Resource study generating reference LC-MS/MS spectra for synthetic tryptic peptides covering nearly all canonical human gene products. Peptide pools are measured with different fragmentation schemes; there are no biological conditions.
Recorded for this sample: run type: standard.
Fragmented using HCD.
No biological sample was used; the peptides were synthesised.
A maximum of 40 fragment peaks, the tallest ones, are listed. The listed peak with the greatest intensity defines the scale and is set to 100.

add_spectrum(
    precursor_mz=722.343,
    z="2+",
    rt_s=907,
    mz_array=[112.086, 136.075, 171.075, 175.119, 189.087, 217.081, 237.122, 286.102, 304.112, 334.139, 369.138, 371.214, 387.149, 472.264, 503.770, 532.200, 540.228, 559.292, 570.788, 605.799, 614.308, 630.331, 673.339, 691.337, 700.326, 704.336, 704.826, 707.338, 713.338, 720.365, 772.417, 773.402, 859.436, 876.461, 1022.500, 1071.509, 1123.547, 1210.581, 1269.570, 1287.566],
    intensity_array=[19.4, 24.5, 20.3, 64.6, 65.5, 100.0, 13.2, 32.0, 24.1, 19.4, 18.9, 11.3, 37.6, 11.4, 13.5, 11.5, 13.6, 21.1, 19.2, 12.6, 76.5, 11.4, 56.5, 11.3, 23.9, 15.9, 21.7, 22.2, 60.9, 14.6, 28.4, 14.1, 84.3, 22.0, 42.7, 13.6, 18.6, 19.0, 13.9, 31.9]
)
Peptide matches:
1) SESTYSVNSTGRR: fairly confident, 90%
Matched intensity: 72%
Observed mass: 1442.671 Da
Explained peaks:
112.086  Imm-R-NH3
136.075  Imm-Y
175.119  y1
189.087  a2
217.081  b2
286.102  b3-H2O
304.112  b3
371.214  y3-NH3
387.149  b4-H2O
472.264  y4-NH3
559.292  y5-NH3
570.788  y10++
605.799  y11-NH3++
614.308  y11++
673.339  y6-NH3
713.338  precursor-H2O++
859.436  y8-NH3
876.461  y8
1022.500  y9-NH3
1123.547  y10-NH3
1210.581  y11-NH3
1269.570  b12